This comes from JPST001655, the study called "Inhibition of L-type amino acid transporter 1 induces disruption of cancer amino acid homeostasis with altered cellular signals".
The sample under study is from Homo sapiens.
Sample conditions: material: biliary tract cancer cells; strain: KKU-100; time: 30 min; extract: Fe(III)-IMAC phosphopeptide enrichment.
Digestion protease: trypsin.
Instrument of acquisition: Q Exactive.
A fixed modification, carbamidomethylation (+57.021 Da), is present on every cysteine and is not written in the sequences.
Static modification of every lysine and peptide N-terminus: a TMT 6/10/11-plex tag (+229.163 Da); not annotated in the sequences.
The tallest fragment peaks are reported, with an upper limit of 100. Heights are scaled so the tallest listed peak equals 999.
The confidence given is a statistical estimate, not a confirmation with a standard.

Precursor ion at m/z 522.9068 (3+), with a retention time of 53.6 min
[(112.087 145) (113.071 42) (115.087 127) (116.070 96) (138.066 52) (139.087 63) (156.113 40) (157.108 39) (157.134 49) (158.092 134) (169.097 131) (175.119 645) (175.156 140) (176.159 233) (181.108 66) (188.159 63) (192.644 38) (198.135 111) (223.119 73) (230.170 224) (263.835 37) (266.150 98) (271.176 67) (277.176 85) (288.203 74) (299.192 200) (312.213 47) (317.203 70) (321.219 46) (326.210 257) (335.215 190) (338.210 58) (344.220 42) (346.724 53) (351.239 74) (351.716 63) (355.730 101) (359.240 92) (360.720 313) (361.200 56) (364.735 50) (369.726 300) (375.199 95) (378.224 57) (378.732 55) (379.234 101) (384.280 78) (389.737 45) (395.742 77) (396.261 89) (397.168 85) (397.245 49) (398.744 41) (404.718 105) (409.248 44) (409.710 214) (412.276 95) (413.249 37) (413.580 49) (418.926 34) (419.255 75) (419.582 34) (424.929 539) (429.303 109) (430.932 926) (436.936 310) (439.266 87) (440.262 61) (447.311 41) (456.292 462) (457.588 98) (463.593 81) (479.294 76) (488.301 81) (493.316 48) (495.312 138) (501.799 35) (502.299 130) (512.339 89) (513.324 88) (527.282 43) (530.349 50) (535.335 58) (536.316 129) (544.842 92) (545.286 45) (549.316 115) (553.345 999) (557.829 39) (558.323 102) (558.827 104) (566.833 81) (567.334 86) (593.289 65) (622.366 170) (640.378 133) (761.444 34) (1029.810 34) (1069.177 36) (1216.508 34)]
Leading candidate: none found
Neutral mass: 1565.699 Da